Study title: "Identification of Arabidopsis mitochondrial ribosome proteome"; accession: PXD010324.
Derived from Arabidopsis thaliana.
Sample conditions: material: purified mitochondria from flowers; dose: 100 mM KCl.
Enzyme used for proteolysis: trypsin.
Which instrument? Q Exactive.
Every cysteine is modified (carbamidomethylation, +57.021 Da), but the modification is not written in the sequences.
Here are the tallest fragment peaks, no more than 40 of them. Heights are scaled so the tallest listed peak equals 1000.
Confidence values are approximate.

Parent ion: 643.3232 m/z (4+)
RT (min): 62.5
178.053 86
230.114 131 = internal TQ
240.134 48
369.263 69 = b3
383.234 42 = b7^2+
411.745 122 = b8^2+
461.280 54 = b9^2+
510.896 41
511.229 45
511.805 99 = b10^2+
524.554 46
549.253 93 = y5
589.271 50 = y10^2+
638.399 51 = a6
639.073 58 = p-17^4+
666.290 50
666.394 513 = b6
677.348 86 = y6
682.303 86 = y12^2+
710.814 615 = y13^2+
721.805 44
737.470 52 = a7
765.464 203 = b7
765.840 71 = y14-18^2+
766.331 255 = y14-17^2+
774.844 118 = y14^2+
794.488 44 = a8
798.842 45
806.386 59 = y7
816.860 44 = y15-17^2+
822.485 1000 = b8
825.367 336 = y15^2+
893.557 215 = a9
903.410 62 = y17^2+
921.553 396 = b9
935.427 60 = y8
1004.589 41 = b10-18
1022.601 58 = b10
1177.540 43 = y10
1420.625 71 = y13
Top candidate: VIRPAEVGVTQGGENQEEKKESDA (0.99)
Modified residues: none | Elemental formula: C106H176N32O42 | Theoretical neutral mass: 2569.2620 Da | Error: +0.7 ppm | Bonds covered: 13 of 23 | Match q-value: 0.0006 | Measured neutral mass: 2569.264 Da